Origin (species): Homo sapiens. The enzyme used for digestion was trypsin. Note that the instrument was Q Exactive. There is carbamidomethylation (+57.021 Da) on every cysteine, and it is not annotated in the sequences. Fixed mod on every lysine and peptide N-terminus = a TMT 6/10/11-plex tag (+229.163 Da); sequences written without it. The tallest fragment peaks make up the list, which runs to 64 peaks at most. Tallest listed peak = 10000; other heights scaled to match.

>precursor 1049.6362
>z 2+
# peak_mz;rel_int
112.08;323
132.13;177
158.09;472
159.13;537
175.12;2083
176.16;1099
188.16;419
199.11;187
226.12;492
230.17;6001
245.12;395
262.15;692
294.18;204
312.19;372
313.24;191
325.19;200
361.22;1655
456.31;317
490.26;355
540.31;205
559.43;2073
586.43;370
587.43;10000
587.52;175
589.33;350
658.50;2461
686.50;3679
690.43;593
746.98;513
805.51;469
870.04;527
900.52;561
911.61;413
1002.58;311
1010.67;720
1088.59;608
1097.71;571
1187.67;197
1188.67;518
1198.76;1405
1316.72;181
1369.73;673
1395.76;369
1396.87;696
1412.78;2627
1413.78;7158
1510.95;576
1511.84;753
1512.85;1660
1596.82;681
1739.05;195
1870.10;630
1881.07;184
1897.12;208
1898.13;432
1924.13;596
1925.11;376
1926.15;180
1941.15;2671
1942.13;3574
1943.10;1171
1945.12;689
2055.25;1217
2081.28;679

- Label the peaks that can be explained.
  y1 = 175.12, y2 = 262.15, y3 = 361.22, y4 = 490.26, y5 = 589.33, y8 = 900.52, y10 = 1088.59, y11 = 1187.67, y13 = 1412.78, y14 = 1511.84, b1 = 587.43, b2 = 686.50, b4 = 911.61, b5 = 1010.67, b6 = 1097.71, b7 = 1198.76, b9 = 1396.87, b14 = 1924.13, y1-NH3 = 158.09, y2-NH3 = 245.12, y13-NH3 = 1395.76, b9-NH3^2+ = 690.43, a1 = 559.43, a2 = 658.50, int. PQ = 226.12, int. PTL-H2O = 294.18, int. PTL = 312.19, int. VPQ = 325.19, int. PTLVE = 540.31, intact tag = 230.17

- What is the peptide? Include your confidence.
  KVPQVSTPTLVEVSR, 0.99

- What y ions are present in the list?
  y1, y2, y3, y4, y5, y8, y10, y11, y13 and y14.

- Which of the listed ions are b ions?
  b1, b2, b4, b5, b6, b7, b9 and b14.

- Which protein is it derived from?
  Albumin (ALB, P02768), residues 438 to 452 (shared; other genes: 1).

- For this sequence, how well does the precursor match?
  A theoretical m/z of 1049.6354 puts the error at +0.7 ppm.